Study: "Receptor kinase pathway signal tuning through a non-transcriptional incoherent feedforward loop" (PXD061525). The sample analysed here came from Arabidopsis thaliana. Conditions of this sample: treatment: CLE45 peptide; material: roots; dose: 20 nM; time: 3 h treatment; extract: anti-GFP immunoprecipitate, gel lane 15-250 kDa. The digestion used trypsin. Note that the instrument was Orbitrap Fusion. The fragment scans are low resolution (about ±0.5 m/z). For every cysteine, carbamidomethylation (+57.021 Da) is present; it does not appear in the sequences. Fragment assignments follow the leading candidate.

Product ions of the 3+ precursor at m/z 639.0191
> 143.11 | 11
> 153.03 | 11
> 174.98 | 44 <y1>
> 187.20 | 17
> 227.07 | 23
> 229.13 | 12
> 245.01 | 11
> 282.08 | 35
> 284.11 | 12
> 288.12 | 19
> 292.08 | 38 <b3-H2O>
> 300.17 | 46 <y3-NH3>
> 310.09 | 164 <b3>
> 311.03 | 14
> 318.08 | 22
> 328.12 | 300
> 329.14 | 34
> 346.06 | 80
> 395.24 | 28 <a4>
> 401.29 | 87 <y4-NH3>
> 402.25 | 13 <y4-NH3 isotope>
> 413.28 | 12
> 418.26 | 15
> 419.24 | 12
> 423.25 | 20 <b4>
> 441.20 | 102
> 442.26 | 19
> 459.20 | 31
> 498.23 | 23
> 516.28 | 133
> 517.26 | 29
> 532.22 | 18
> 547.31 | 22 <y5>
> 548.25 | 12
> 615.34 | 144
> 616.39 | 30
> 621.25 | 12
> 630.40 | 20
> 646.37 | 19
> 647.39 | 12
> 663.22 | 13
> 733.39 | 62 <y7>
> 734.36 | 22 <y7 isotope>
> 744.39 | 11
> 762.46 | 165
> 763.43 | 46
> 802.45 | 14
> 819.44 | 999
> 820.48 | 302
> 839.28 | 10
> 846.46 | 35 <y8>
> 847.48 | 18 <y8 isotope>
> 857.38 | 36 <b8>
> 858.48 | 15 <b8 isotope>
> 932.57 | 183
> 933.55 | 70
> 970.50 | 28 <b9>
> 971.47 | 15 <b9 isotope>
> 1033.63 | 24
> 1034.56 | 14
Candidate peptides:
1. LPVLMMGDLVISVETAAR [0.99]
PTMs: none; Chemical formula: C84H147N21O25S2; Calculated mass: 1914.0318 Da; Error: +1.9 ppm; Intensity explained: 18%; Backbone bonds with an ion: 8 of 17; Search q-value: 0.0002; Residues whose order the peaks leave open: L1-V3, M5-D8, S12-V13, E14-A17